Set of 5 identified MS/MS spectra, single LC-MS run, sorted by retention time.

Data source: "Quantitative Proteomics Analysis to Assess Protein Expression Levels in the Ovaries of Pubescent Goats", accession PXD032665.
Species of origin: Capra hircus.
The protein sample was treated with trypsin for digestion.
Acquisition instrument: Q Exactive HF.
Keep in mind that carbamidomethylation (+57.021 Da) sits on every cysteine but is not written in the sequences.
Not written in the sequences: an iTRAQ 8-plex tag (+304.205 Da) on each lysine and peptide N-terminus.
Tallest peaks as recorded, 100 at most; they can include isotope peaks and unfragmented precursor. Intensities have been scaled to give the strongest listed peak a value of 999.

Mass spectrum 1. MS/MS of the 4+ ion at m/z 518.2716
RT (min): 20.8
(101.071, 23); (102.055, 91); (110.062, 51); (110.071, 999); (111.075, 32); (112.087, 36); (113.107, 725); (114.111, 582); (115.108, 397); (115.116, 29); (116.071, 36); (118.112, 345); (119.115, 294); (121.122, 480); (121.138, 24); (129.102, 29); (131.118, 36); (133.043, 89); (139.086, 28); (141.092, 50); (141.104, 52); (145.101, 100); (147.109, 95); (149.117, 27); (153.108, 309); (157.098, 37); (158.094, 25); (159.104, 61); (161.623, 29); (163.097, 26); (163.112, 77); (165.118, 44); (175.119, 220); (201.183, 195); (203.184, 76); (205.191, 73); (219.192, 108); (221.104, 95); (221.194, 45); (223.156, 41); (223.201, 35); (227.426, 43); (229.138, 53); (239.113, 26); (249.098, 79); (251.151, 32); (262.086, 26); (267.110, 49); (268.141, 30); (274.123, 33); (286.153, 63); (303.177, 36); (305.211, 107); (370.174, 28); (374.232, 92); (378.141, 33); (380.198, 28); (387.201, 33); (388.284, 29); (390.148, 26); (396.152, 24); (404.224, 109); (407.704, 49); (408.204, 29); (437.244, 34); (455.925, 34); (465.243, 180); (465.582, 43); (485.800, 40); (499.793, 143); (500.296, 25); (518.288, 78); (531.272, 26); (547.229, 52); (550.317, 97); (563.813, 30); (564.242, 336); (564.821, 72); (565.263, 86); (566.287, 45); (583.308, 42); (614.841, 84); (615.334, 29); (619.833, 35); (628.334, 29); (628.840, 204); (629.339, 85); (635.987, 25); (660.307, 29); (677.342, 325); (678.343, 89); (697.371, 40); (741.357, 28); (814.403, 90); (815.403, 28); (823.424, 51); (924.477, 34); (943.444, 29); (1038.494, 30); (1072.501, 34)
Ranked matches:
1) CTKEEHLCTQR (prob. 0.99)
Fragment annotation: 175.119 (y1) | 303.177 (y2) | 404.224 (y3) | 677.342 (y5) | 814.403 (y6) | 407.704 (y6^2+) | 943.444 (y7) | 1072.501 (y8) | 465.243 (b1) | 566.287 (b2) | 499.793 (b3^2+) | 628.840 (b5^2+) | 697.371 (b6^2+) | 158.094 (y1-17) | 286.153 (y2-17) | 387.201 (y3-17) | 547.229 (y4-17) | 274.123 (y4-17^2+) | 660.307 (y5-17) | 619.833 (b5-18^2+) | 437.244 (a1) | 223.156 (int HL-28) | 239.113 (int EH-28) | 249.098 (int EH-18) | 251.151 (int HL) | 262.086 (int CT) | 267.110 (int EH) | 378.141 (int EEH-18) | 390.148 (int CTQ) | 396.152 (int EEH) | 101.071 (imm. Q) | 102.055 (imm. E) | 110.071 (imm. H) | 112.087 (imm. R-17) | 133.043 (imm. C(cam)) | 305.211 (tag ion) | 113.107 (tag reporter) | 114.111 (tag reporter) | 115.108 (tag reporter) | 115.116 (tag reporter) | 118.112 (tag reporter) | 119.115 (tag reporter) | 121.122 (tag reporter) | 111.075 (imm. H isotope) | 408.204 (y6^2+ isotope) | 500.296 (b3^2+ isotope) | 629.339 (b5^2+ isotope) | 678.343 (y5 isotope) | 815.403 (y6 isotope)

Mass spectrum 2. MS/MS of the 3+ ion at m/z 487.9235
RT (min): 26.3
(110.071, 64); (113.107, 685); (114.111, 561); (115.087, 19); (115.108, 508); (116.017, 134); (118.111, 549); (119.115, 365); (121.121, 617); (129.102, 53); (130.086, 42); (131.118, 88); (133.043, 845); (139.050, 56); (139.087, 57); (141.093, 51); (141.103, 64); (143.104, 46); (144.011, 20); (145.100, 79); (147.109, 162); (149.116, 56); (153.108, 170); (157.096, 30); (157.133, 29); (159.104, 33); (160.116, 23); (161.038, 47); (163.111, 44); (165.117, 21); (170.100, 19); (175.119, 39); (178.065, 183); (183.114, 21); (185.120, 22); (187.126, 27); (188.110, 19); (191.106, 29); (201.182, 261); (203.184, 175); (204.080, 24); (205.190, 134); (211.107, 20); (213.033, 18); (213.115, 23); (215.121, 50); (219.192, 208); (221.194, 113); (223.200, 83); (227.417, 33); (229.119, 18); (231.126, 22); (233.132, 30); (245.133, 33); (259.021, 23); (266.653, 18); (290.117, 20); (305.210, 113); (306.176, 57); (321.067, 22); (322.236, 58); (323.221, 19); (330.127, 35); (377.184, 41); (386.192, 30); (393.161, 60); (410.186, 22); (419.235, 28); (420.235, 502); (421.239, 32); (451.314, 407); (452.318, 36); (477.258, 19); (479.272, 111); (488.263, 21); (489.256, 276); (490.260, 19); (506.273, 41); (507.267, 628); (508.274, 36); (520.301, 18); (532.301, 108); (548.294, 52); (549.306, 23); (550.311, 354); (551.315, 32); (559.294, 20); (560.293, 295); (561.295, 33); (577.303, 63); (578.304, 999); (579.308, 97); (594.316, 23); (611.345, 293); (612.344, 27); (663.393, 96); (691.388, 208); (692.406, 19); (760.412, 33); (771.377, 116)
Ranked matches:
1) DSALCCK (prob. 0.98)
Fragment annotation: 451.314 (y1) | 611.345 (y2) | 306.176 (y2^2+) | 771.377 (y3) | 386.192 (y3^2+) | 420.235 (b1) | 507.267 (b2) | 578.304 (b3) | 691.388 (b4) | 594.316 (y2-17) | 560.293 (b3-18) | 479.272 (a2) | 550.311 (a3) | 663.393 (a4) | 321.067 (int CC) | 133.043 (imm. C(cam)) | 305.210 (tag ion) | 113.107 (tag reporter) | 114.111 (tag reporter) | 115.108 (tag reporter) | 118.111 (tag reporter) | 119.115 (tag reporter) | 121.121 (tag reporter) | 421.239 (b1 isotope) | 452.318 (y1 isotope) | 508.274 (b2 isotope) | 551.315 (a3 isotope) | 561.295 (b3-18 isotope) | 579.308 (b3 isotope) | 612.344 (y2 isotope)

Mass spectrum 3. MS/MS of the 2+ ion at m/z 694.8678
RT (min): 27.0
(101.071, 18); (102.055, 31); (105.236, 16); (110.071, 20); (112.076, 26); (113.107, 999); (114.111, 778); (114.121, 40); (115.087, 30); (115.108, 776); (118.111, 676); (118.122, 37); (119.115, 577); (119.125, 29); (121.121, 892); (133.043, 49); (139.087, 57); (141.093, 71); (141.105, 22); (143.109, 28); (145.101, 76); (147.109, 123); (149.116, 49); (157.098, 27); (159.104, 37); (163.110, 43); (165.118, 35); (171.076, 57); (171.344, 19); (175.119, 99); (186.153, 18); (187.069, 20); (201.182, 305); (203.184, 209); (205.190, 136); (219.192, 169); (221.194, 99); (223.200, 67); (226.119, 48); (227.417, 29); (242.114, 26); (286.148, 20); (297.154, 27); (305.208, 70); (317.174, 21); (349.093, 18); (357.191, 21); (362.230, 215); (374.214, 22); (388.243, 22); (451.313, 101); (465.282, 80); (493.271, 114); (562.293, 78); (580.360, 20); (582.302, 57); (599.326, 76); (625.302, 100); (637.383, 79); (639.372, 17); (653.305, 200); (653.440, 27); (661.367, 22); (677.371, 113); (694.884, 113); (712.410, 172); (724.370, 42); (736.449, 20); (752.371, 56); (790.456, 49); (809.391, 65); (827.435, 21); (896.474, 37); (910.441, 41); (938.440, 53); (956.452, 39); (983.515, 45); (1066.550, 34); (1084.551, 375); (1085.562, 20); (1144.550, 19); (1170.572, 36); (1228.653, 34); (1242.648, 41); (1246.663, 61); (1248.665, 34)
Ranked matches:
1) GMCVGEK (prob. 0.90)
Fragment annotation: 451.313 (y1) | 580.360 (y2) | 637.383 (y3) | 736.449 (y4) | 896.474 (y5) | 362.230 (b1) | 493.271 (b2) | 653.305 (b3) | 752.371 (b4) | 809.391 (b5) | 938.440 (b6) | 465.282 (a2) | 625.302 (a3) | 910.441 (a6) | 102.055 (imm. E) | 133.043 (imm. C(cam)) | 113.107 (tag reporter) | 114.111 (tag reporter) | 114.121 (tag reporter) | 115.108 (tag reporter) | 118.111 (tag reporter) | 118.122 (tag reporter) | 119.115 (tag reporter) | 121.121 (tag reporter)

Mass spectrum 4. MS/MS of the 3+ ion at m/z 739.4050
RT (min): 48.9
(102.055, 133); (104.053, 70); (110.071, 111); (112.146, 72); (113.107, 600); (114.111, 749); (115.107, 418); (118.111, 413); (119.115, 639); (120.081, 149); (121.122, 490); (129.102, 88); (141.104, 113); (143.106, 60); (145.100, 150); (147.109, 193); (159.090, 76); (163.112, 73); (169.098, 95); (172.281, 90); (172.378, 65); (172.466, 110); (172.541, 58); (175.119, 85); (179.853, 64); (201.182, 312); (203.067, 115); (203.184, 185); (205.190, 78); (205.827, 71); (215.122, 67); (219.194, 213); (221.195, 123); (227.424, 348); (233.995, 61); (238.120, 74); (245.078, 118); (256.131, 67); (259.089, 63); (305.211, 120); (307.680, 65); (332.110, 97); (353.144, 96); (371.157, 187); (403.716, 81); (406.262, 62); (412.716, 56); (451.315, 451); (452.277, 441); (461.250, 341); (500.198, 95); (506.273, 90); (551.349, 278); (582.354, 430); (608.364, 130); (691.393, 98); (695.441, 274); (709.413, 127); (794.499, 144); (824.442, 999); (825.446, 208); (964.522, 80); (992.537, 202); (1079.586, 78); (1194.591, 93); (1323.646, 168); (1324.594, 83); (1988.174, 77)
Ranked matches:
1) FVGTDPASDEVVLMK (prob. 0.99)
Fragment annotation: 451.315 (y1) | 582.354 (y2) | 695.441 (y3) | 794.499 (y4) | 452.277 (b1) | 551.349 (b2) | 608.364 (b3) | 709.413 (b4) | 824.442 (b5) | 992.537 (b7) | 1079.586 (b8) | 1194.591 (b9) | 1323.646 (b10) | 691.393 (b4-18) | 169.098 (int PA) | 203.067 (int SD) | 245.078 (int DE) | 332.110 (int SDE) | 371.157 (int GTDP) | 500.198 (int PASDE) | 102.055 (imm. E) | 104.053 (imm. M) | 305.211 (tag ion) | 113.107 (tag reporter) | 114.111 (tag reporter) | 115.107 (tag reporter) | 118.111 (tag reporter) | 119.115 (tag reporter) | 121.122 (tag reporter) | 825.446 (b5 isotope)

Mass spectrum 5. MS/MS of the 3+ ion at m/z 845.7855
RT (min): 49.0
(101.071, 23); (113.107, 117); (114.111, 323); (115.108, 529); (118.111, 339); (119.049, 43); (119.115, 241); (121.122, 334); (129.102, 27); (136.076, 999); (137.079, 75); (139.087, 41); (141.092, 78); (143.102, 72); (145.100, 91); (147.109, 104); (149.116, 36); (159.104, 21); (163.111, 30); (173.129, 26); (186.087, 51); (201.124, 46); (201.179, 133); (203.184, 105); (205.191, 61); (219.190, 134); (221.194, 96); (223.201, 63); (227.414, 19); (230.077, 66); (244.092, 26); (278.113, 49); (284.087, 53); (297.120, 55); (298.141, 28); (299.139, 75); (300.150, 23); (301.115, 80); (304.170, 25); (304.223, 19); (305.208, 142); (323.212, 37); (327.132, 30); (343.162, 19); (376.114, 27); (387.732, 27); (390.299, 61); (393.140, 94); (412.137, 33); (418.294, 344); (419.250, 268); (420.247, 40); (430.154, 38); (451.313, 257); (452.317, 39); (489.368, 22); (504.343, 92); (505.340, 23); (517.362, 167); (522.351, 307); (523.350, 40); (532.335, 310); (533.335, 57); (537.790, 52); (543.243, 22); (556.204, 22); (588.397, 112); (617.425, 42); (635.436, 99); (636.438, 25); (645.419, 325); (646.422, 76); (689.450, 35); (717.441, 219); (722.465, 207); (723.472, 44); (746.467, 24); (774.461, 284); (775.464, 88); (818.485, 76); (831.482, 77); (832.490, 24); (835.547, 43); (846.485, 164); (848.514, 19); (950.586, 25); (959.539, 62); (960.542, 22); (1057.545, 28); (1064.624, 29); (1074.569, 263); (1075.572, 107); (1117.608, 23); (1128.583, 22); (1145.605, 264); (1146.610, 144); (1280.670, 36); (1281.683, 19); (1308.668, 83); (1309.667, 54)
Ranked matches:
1) NLLEGQDAYYNDLSLAK (prob. 0.99)
Fragment annotation: 451.313 (y1) | 522.351 (y2) | 635.436 (y3) | 722.465 (y4) | 835.547 (y5) | 950.586 (y6) | 1064.624 (y7) | 419.250 (b1) | 532.335 (b2) | 645.419 (b3) | 774.461 (b4) | 831.482 (b5) | 959.539 (b6) | 1074.569 (b7) | 1145.605 (b8) | 1308.668 (b9) | 1057.545 (b7-17) | 1128.583 (b8-17) | 504.343 (a2) | 617.425 (a3) | 746.467 (a4) | 1117.608 (a8) | 1280.670 (a9) | 173.129 (int LS-28) | 186.087 (int GQ) | 201.124 (int LS) | 230.077 (int ND) | 244.092 (int QD) | 278.113 (int YN) | 299.139 (int YY-28) | 301.115 (int GQD) | 327.132 (int YY) | 393.140 (int YND) | 430.154 (int EGQD) | 101.071 (imm. Q) | 136.076 (imm. Y) | 305.208 (tag ion) | 113.107 (tag reporter) | 114.111 (tag reporter) | 115.108 (tag reporter) | 118.111 (tag reporter) | 119.115 (tag reporter) | 121.122 (tag reporter) | 137.079 (imm. Y isotope) | 452.317 (y1 isotope) | 523.350 (y2 isotope) | 533.335 (b2 isotope) | 636.438 (y3 isotope) | 646.422 (b3 isotope) | 723.472 (y4 isotope) | 775.464 (b4 isotope) | 832.490 (b5 isotope) | 960.542 (b6 isotope) | 1075.572 (b7 isotope) | 1146.610 (b8 isotope) | 1281.683 (a9 isotope) | 1309.667 (b9 isotope)